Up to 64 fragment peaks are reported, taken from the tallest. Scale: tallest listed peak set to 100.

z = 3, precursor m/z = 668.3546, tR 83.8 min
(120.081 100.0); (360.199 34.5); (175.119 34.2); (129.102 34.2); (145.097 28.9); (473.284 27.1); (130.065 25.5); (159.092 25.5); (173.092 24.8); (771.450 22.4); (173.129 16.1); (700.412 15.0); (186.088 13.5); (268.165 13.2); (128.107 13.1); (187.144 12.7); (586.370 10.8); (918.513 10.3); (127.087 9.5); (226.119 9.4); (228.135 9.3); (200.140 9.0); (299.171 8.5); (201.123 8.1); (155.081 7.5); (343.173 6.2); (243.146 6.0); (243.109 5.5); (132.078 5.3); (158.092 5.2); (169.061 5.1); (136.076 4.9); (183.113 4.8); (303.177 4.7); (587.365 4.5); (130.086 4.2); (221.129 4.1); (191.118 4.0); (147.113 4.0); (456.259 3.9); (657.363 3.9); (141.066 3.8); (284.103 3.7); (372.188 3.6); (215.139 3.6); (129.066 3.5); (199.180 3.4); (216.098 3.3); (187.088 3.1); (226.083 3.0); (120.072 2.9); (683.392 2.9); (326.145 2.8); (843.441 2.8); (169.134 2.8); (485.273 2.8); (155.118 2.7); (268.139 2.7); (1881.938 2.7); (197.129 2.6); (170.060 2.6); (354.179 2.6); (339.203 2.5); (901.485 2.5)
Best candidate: ATLNKEWNQFANLLGQR [0.99]
Mods: none; Elemental formula: C89H139N27O26; Monoisotopic mass: 2002.0385 Da; Share of listed intensity explained: 70%; Bond coverage: 11 of 16; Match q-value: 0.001; Order not shown by the fragments: A1-T2, L3-E6, N8-Q9
Peak annotations:
  120.081 Imm-F
  145.097 a2
  155.081 b2-18
  158.092 y1-17
  159.092 Imm-W
  173.092 b2
  175.119 y1
  186.088 int AN
  187.144 int TL-28
  197.129 int TL-18
  200.140 int LN-28
  215.139 int TL
  228.135 int LN
  243.109 int NQ
  243.146 int NK
  268.165 b3-18
  299.171 int ANL
  303.177 y2
  343.173 y3-17
  354.179 int NKE-18
  360.199 y3
  372.188 int NKE
  456.259 y4-17
  473.284 y4
  485.273 int LNKE
  586.370 y5
  657.363 b6
  683.392 y6-17
  700.412 y6
  771.450 y7
  843.441 b7
  901.485 y8-17
  918.513 y8

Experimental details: The study's record names Aeromonas bestiarum and Aeromonas rivuli. Recorded for this sample: strain: DSM 13956; material: culture supernatant (secretome); medium: M9 minimal medium with amorphous chitin 0.5 g/L. enzyme=trypsin. Measured on Q Exactive HF (HCD).